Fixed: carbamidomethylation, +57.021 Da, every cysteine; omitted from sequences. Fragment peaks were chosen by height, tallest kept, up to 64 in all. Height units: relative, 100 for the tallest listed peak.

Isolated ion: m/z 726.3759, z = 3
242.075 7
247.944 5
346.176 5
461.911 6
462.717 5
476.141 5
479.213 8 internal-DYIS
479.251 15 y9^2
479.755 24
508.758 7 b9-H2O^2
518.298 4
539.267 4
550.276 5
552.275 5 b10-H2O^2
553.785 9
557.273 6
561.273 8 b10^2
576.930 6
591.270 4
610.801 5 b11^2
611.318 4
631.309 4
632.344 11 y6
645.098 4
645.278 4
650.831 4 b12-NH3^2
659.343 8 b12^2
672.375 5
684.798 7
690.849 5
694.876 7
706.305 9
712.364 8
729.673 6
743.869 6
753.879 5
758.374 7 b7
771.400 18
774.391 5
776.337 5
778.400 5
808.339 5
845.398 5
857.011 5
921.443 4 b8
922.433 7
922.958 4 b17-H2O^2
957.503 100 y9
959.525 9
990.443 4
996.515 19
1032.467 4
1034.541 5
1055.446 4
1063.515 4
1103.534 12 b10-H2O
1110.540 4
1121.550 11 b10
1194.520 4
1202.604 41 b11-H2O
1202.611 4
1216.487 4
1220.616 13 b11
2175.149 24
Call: LSKDQADYISVPVEGPYKPA
Probability: 90%
Modifications: none
Precursor mass error: +0.3 ppm
Bonds covered: 6 of 19
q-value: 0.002
Precursor neutral mass: 2176.106 Da

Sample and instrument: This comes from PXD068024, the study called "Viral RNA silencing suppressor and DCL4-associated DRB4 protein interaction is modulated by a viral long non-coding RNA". The origin of the sample is Nicotiana benthamiana. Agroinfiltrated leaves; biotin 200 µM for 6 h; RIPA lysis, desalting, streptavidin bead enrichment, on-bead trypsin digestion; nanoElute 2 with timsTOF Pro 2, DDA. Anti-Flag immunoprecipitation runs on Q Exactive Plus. Recorded for this sample: material: leaf; treatment: TurboID-EYFP-p14 (bait); extract: streptavidin enrichment of biotinylated proteins; dose: 200 µM biotin; time: 40 h post-infiltration plus 6 h biotin; method: timsTOF Pro 2, DDA. Proteins were subjected to digestion with trypsin.